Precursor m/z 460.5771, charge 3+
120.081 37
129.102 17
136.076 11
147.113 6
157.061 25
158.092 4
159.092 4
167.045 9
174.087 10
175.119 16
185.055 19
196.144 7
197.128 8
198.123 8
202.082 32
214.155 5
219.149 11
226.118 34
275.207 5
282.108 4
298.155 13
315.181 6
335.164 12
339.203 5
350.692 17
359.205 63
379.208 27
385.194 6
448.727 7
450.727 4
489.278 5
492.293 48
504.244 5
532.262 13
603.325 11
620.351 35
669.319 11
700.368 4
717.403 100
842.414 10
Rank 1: QLLEAGVHFGH(+15.99)R
Reliability: possible, 40%
Other candidates: none
Labelled peaks: imm(F) = 120.081; y1-NH3+ = 158.092; y1+ = 175.119; a2+ = 214.155; y5++ = 335.164; y3+ = 385.194; y8++ = 448.727; y9-H2O++ = 504.244; y4+ = 532.262; y5+ = 669.319

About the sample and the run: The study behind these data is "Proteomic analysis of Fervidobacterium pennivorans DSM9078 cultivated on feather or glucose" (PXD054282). organism=Fervidobacterium pennivorans DSM 9078. Sample details: strain: DSM 9078; genome: CP003260. Digestion was done with trypsin. Acquisition was done on Orbitrap Exploris 480.